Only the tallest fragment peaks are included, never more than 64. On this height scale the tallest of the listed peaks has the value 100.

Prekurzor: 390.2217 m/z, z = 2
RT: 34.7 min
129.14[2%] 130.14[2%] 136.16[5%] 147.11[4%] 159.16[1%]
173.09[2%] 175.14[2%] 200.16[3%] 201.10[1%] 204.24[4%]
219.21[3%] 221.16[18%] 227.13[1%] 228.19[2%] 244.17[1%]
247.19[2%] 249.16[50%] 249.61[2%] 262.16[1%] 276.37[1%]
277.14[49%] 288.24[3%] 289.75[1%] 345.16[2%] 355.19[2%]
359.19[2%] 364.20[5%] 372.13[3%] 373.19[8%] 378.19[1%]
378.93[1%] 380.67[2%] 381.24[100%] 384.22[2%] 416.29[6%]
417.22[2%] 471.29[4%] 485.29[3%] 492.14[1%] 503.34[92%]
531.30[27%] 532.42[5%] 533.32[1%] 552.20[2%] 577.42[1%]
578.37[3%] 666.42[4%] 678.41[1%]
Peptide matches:
* LYSGALR (prob. 98%)
Modifications: none; Formula: C35H58N10O10; Mass error: -6.3 ppm; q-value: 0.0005; Precursor neutral mass: 778.429 Da
Interpreted peaks: 175.14 (y1), 288.24 (y2), 416.29 (y4), 503.34 (y5), 666.42 (y6), 277.14 (b2), 364.20 (b3), 485.29 (y5-H2O), 249.16 (a2), 381.24 (precursor-H2O(2+)), 136.16 (imm(Y)), 417.22 (y4 M+1)

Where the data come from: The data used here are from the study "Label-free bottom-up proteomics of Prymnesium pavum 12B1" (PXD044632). Material from Prymnesium parvum was analysed. The sample: strain: 12B1; material: lyophilized cell pellet; extract: tryptic peptides (urea/SDS lysate). Enzyme used for proteolysis: trypsin. Setup: Orbitrap Fusion, CID. Expect fragment mass errors of up to 0.5 m/z.